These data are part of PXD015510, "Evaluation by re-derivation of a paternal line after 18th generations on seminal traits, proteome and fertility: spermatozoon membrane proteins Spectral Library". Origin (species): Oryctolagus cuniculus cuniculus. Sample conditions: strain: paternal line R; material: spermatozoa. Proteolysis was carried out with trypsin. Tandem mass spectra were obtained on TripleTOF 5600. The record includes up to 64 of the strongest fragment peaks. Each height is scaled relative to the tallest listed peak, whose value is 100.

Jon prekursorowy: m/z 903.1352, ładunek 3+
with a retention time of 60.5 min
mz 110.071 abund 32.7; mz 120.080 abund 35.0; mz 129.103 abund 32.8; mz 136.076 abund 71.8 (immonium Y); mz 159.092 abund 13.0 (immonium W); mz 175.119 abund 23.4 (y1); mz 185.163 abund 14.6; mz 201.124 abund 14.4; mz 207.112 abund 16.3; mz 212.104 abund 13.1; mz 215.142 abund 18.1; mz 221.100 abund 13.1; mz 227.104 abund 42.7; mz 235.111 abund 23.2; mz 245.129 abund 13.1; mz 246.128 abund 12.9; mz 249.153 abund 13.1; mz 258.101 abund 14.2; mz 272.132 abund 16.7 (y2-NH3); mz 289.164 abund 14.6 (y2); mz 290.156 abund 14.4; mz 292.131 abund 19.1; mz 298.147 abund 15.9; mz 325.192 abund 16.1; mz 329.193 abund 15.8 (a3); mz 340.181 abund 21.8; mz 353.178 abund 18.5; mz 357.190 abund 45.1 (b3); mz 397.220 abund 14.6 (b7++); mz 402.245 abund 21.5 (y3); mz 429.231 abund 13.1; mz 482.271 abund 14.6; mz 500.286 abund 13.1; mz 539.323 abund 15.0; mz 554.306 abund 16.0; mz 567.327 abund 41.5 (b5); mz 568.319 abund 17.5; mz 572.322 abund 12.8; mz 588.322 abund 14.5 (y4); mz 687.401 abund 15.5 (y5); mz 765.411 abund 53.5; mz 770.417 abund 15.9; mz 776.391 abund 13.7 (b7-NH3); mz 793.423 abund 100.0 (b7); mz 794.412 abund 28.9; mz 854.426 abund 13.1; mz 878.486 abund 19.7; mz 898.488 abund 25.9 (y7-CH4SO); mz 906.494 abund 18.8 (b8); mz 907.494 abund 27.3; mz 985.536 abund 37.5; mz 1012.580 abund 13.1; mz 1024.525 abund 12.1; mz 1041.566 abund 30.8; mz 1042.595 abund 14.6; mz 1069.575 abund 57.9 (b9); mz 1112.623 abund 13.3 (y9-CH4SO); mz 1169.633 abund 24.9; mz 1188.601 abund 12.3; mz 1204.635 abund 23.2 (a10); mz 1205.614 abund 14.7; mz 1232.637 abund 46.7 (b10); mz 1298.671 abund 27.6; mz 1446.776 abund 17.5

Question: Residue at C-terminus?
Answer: Arginine (R).

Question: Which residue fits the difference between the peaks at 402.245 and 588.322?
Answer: Between the peaks lies a gap of 186.077, matching tryptophan (W), for which the residue mass is 186.079.

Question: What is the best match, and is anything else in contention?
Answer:
- RAEPLPEIYYIEGTLQM[Oxidation]VWINR: 0.99

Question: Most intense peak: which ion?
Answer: mz=793.423; ion=b7; description=the first 7 residues (RAEPLPE), charge 1+